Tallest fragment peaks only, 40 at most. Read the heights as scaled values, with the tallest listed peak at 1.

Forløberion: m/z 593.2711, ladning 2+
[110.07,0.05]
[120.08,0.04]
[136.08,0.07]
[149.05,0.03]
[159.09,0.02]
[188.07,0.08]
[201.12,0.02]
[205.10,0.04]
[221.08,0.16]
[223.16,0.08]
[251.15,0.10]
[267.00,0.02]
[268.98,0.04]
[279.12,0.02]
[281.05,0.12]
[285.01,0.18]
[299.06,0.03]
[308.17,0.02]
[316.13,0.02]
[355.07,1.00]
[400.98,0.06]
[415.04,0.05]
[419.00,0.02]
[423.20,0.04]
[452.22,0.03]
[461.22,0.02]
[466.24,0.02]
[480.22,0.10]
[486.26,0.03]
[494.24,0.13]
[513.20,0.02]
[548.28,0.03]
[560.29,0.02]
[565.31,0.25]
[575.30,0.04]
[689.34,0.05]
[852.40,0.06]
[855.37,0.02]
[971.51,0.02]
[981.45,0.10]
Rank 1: SHVHVEYEW, 90%
Mass error: +2.2 ppm
Backbone bonds with an ion: 5 of 8
Neutral mass: 1184.528 Da
Stretches of unproven order: S1-H4
Fragment assignments:
- y1, 205.10
- b4, 461.22
- b5, 560.29
- b6, 689.34
- b7, 852.40
- b8, 981.45
- y2-H2O, 316.13
- immonium H, 110.07
- immonium Y, 136.08
- immonium W, 159.09

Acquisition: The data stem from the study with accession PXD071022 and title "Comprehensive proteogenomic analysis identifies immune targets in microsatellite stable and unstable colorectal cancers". Organism: Homo sapiens. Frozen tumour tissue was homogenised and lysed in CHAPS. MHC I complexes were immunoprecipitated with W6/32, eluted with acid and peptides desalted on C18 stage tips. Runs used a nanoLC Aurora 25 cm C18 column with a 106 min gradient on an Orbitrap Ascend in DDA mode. Recorded for this sample: material: primary tumor tissue (colon); clinical group: colorectal adenocarcinoma; extract: HLA class I peptides (W6/32 immunoprecipitation). Enzyme field: none; sample not digested. Mass spectrometer: Orbitrap Ascend.